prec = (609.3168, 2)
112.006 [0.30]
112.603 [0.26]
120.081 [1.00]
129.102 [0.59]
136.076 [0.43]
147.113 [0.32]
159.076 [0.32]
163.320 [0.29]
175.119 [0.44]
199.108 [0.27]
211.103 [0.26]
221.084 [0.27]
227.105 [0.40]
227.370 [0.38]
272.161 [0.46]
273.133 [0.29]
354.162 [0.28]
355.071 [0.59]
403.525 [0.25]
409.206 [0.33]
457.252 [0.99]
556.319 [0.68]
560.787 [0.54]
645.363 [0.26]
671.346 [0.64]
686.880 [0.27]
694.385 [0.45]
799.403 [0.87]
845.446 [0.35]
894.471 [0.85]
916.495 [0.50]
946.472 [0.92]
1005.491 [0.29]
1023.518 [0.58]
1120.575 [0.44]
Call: TGLFQDVGPQR
Est. probability: 99%
PTMs: none; Formula: C53H84N16O17; Calculated monoisotopic mass: 1216.6200 Da; Error: -0.8 ppm; Cleavages seen: 7 of 10; Protein: Adhesion G-protein coupled receptor G6 (ADGRG6, Q86SQ4); Taxon: Homo sapiens; Observed mass: 1216.619 Da; Residues the ladder does not order: T1-G2, G8-Q10
Peak annotations:
imm. F	120.081
b2	159.076
y1	175.119
b3	272.161
y4	457.252
y5	556.319
y6	671.346
y7	799.403
y8	946.472

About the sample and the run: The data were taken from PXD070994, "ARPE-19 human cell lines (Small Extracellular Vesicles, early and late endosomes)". Sample: Homo sapiens. The study asks how LAMP2A, whose levels decline with aging, affects endosomal maturation, the protein content of endosomes and the exosome pathway in retinal pigment epithelial cells. Wild-type and knockout ARPE-19 cells were compared by label-free proteomics of small extracellular vesicles, early endosomes and late endosomes. Sample details: strain: ARPE-19; material: small extracellular vesicles. The protease here was trypsin. The spectra were recorded on Q Exactive HF.